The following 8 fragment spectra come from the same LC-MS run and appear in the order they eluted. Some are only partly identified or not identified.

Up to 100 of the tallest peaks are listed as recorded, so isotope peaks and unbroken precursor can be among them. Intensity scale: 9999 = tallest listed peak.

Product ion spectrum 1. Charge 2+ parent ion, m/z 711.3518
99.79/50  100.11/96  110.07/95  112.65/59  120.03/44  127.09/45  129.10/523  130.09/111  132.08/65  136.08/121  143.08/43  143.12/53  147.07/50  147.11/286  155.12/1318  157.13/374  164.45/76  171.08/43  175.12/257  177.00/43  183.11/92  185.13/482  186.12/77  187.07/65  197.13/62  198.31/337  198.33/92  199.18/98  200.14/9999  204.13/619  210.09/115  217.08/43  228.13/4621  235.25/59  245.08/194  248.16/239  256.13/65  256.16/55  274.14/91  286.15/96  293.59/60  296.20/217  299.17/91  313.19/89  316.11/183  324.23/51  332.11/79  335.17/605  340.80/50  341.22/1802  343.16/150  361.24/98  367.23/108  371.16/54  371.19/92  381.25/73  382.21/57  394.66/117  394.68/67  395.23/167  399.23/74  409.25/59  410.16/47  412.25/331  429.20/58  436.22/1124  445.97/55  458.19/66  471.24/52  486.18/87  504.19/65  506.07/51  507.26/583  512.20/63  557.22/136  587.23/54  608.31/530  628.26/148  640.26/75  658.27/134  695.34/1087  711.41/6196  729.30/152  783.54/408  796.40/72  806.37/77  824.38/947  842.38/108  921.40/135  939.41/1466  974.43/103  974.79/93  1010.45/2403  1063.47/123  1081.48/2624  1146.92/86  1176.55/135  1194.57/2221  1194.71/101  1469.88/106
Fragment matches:
y1-H2O+	129.10
y1-NH3+	130.09
AA internal	143.08
y1+	147.11
LA-CO internal	157.13
LA internal	185.13
y2-H2O+	186.12
AD internal	187.07
a2+	200.14
y2+	204.13
ES internal	217.08
b2+	228.13
DE internal	245.08
TAT-H2O internal	256.13
LAA internal	256.16
TAT internal	274.14
ADE internal	316.11
DES internal	332.11
y3+	335.17
b3+	341.22
LAAD internal	371.19
b4+	412.25
y4+	436.22
y5+	507.26
y6+	608.31
y7+	695.34
y8-H2O+	806.37
y8+	824.38
y9-H2O+	921.40
y9+	939.41
y10+	1010.45
y11-H2O+	1063.47
y11+	1081.48
y12-H2O+	1176.55
y12+	1194.57
Matches:
1. (+57.02)-GILAADESTATMGK (0.60)

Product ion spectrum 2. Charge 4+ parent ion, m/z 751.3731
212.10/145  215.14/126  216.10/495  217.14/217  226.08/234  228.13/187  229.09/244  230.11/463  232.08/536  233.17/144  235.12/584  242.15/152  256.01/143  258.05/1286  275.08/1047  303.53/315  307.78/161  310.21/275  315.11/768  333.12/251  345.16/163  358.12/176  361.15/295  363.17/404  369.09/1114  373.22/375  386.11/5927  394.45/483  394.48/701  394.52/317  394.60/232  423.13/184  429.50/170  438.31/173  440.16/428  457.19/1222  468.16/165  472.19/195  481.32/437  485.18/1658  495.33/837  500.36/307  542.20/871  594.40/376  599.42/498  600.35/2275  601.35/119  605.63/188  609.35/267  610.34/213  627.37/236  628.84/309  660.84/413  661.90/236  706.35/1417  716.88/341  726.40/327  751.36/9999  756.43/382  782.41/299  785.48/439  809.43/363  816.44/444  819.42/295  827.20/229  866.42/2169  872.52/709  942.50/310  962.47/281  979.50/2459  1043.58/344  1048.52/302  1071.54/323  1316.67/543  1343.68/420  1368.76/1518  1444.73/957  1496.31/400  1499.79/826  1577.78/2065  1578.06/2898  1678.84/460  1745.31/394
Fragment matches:
b2-NH3+	258.05
b2+	275.08
PVI internal	310.21
C(+57.02)AT-H2O internal	315.11
C(+57.02)AT internal	333.12
IC(+57.02)A internal	345.16
a3+	358.12
TQM internal	361.15
b3-NH3+	369.09
y3+	373.22
b3+	386.11
KPVI internal	438.31
a4+	457.19
b4-NH3+	468.16
b4+	485.18
b5+	542.20
y12++	716.88
y13++	782.41
b8+	866.42
b9-NH3+	962.47
b9+	979.50
y12-CH4SO+	1368.76
y13-CH4SO+	1499.79
Matches:
1. C(+57.02)NQ(-17.03)VGKPVIC(+57.02)ATQMLESM(+15.99)TTKPRPTR (0.35)

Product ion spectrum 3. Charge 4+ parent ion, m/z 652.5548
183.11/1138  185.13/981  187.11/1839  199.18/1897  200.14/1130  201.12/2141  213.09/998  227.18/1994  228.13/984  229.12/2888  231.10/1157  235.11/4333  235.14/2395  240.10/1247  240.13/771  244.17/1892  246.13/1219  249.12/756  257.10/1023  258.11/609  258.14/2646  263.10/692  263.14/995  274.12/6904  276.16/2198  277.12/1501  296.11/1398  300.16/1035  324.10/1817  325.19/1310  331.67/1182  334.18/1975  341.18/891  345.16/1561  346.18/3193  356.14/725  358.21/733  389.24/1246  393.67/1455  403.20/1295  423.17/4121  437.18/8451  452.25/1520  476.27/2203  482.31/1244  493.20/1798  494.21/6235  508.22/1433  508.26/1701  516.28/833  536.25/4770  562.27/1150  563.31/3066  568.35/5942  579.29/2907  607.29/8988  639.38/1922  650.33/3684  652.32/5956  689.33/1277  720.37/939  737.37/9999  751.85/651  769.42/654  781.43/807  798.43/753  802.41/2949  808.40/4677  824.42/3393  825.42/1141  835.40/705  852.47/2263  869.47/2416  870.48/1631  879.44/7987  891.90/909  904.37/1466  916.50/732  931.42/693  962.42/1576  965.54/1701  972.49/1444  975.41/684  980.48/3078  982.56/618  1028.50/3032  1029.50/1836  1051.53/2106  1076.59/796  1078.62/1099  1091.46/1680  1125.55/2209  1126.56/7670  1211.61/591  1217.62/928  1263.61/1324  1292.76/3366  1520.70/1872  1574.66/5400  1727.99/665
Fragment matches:
a2+	246.13
b2+	274.12
ALD internal	300.16
YVA internal	334.18
C(+57.02)YV internal	423.17
b3+	437.18
y4+	476.27
C(+57.02)YVA internal	494.21
a4+	508.26
b4+	536.25
a5+	579.29
b5+	607.29
b6+	720.37
y8+	808.40
b7+	835.40
y9+	879.44
y11+	1051.53
Matches:
1. LC(+57.02)YVALDFEQEMGTAASSSALEKS (0.90)

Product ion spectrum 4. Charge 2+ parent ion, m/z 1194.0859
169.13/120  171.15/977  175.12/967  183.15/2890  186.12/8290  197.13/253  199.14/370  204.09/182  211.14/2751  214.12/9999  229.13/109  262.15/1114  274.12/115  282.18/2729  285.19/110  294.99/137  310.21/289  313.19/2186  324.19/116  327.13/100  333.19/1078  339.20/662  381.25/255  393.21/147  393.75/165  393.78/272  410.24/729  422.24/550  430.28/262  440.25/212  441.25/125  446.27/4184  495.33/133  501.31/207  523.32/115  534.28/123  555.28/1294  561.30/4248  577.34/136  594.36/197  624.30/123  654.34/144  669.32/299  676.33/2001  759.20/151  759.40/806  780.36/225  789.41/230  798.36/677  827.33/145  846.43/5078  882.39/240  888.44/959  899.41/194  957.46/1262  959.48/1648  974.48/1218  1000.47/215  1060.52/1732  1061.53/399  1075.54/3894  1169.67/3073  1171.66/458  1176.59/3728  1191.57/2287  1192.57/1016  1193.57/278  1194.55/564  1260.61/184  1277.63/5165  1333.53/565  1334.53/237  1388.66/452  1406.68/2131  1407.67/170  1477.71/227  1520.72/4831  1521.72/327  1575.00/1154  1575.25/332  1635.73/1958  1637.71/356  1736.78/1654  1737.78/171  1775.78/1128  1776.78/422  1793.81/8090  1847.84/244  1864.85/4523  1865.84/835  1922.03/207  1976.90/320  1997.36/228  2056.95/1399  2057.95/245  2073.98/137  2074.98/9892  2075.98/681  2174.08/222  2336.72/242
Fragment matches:
VP-CO internal	169.13
VV-CO internal	171.15
y1+	175.12
PL-CO internal	183.15
a2+	186.12
VP internal	197.13
VV internal	199.14
PL internal	211.14
b2+	214.12
y2+	262.15
PLA internal	282.18
a3+	285.19
VPL internal	310.21
b3+	313.19
y3+	333.19
PLAG internal	339.20
VPLA internal	381.25
b4+	410.24
PLAGT internal	440.25
PLAGT internal isotope	441.25
y4+	446.27
a5+	495.33
b5+	523.32
PLAGTD internal	555.28
y5+	561.30
b6+	594.36
y6+	676.33
y7+	789.41
y8+	846.43
y9-NH3+	957.46
y9+	974.48
y10+	1075.54
y11+	1176.59
y12-NH3+	1260.61
y12+	1277.63
y13-H2O+	1388.66
y13+	1406.68
y13+ isotope	1407.67
y14+	1520.72
y14+ isotope	1521.72
y15+	1635.73
y16+	1736.78
y16+ isotope	1737.78
y17+	1793.81
y18+	1864.85
y20+	2074.98
y20+ isotope	2075.98
Matches:
1. (+57.02)-GVVPLAGTDNETTTQGLDDLASR (0.60)

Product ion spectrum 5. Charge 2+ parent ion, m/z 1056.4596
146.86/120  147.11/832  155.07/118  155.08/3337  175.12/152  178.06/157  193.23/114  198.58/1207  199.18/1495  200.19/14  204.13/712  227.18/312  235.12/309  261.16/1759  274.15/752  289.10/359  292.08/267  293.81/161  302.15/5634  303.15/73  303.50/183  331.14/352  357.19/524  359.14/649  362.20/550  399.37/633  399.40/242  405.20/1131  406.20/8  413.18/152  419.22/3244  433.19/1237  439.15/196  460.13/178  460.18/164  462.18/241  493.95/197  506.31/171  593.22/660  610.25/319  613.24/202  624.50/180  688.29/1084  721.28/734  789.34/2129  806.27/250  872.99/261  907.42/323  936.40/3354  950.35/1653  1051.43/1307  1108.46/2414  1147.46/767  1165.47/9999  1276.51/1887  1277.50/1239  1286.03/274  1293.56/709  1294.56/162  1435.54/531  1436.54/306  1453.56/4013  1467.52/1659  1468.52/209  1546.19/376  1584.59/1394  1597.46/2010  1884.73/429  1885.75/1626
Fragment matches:
y1+	147.11
PG internal	155.08
a2+	199.18
a2+ isotope	200.19
y2+	204.13
b2+	227.18
y3+	261.16
C(+57.02)Q internal	289.10
MC(+57.02) internal	292.08
PGF internal	302.15
PGF internal isotope	303.15
y4+	362.20
y5+	419.22
PGFM internal	433.19
FMC(+57.02) internal	439.15
PGFMC(+57.02) internal	593.22
y8+	688.29
PGFMC(+57.02)Q internal	721.28
y9+	789.34
y10+	936.40
y11+	1051.43
y12+	1108.46
y13-H2O+	1147.46
y13+	1165.47
y14-NH3+	1276.51
y15+	1453.56
y19+	1885.75
Matches:
1. IIPGFMC(+57.02)QGGDFTN(-17.03)GDGTGGK (0.70)

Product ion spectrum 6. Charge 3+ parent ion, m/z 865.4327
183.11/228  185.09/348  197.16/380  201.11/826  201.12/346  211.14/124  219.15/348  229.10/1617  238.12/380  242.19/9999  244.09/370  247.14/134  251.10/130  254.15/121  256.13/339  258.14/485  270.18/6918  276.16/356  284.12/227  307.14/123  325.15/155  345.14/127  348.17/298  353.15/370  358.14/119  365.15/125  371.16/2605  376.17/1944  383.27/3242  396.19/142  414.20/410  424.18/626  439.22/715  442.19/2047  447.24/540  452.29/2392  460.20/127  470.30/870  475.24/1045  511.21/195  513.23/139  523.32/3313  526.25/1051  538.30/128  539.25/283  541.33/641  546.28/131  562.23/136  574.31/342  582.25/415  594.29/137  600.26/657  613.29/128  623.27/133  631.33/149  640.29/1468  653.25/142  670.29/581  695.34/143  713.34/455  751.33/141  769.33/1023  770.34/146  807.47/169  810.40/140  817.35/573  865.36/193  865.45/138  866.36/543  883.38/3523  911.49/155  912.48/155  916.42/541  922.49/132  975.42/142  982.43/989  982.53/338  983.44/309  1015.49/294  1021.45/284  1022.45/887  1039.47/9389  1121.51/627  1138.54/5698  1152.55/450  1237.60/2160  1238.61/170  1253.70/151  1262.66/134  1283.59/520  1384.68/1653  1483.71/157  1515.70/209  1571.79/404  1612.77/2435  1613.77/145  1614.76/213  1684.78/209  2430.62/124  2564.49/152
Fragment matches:
IS-H2O internal	183.11
PS internal	185.09
PM-CO internal	201.11
IS internal	201.12
FV-CO internal	219.15
PM internal	229.10
SAP-H2O internal	238.12
a2+	242.19
NE internal	244.09
FV internal	247.14
SY internal	251.10
SAP internal	256.13
y2-H2O+	258.14
b2+	270.18
y2+	276.16
DAP internal	284.12
SADA internal	345.14
NEN internal	358.14
NSY internal	365.15
PSAD internal	371.16
y6-H2O++	376.17
b3+	383.27
y3+	439.22
y7++	442.19
b4-H2O+	452.29
b4+	470.30
PMFV internal	475.24
b5-H2O+	523.32
y4+	526.25
PSADAP internal	539.25
b5+	541.33
PMFVV internal	574.31
y5-NH3+	623.27
PMFVVG internal	631.33
y5+	640.29
y6-H2O+	751.33
y6+	769.33
y6+ isotope	770.34
y7+	883.38
b9+	911.49
y9-H2O+	1021.45
y9-NH3+	1022.45
y9+	1039.47
y10-NH3+	1121.51
y10+	1138.54
y11+	1237.60
y11+ isotope	1238.61
y12+	1384.68
y13+	1515.70
y14+	1612.77
y14+ isotope	1613.77
y14+ 2nd isotope	1614.76
Matches:
1. (+57.02)-VIISAPSADAPMFVVGVNENSYEK (0.70)

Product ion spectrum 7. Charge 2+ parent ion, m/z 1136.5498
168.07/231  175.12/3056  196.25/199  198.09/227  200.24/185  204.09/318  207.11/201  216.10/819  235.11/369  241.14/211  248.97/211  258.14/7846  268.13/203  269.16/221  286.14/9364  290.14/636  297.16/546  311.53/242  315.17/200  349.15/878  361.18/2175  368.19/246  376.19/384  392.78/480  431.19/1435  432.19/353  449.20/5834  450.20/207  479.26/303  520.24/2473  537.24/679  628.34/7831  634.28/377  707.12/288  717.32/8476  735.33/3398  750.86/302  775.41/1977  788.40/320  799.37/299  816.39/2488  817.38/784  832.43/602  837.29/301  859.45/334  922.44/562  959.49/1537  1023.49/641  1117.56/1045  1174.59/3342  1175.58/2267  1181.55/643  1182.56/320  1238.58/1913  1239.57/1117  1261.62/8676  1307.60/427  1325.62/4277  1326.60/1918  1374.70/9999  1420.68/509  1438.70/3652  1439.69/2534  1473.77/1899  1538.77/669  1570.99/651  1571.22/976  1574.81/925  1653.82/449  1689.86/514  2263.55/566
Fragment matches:
y1+	175.12
NT-H2O internal	198.09
YA-CO internal	207.11
NT internal	216.10
YA internal	235.11
a2+	258.14
b2-H2O+	268.13
b2+	286.14
y2+	290.14
NTV-H2O internal	297.16
NTV internal	315.17
YAN internal	349.15
y3+	361.18
b3-H2O+	431.19
b3+	449.20
b3+ isotope	450.20
b4+	520.24
y6+	628.34
b5+	634.28
b6-H2O+	717.32
b6+	735.33
y7+	775.41
b7-H2O+	816.39
b7-H2O+ isotope	817.38
y8+	922.44
y9-CH4SO+	959.49
y9+	1023.49
y11-CH4SO+	1117.56
y12-CH4SO+	1174.59
y11+	1181.55
y11+ isotope	1182.56
y12+	1238.58
y13-CH4SO+	1261.62
y13-H2O+	1307.60
y13+	1325.62
y14-CH4SO+	1374.70
y14-H2O+	1420.68
y14+	1438.70
y14+ isotope	1439.69
y15-CH4SO+	1473.77
y16-CH4SO+	1574.81
Matches:
1. (+57.02)-DLYANTVLSGGTTM(+15.99)FPGIADR (0.75)

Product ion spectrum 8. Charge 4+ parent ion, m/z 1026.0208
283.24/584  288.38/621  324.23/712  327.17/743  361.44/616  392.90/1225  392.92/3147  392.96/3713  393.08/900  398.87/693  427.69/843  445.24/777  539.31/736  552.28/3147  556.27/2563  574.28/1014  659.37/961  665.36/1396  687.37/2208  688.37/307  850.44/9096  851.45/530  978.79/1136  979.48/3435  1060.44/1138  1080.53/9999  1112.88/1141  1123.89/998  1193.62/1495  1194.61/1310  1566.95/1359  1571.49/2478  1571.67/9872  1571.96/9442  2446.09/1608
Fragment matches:
IPI internal	324.23
b4-H2O+	327.17
y4+	552.28
b6-H2O+	556.27
b6+	574.28
a7+	659.37
y5+	665.36
b7+	687.37
b7+ isotope	688.37
y7+	850.44
y7+ isotope	851.45
y8+	979.48
y9+	1080.53
y10+	1193.62
Matches:
1. SGSITQIPILTM(+15.99)PNDDITHPIPDLTGYITEGQIYVDR picked at isotope +1 (0.25)
2. SGSITQIPILTMPNDDITHPIP(+15.99)DLTGYITEGQIYVDR picked at isotope +1 (0.05)
3. SGSITQIP(+15.99)ILTMPNDDITHPIPDLTGYITEGQIYVDR picked at isotope +1 (0.05)
4. SGSITQIPILTMP(+15.99)NDDITHPIPDLTGYITEGQIYVDR picked at isotope +1 (0.05)
Localization is not certain.

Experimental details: Sample source (organism): Schistosoma mansoni. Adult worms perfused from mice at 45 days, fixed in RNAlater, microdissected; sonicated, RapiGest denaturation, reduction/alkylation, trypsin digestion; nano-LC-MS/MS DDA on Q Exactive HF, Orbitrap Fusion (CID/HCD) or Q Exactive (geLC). Sample details: material: esophageal fragment; time: adult, 45 days after mouse infection. Digest: trypsin.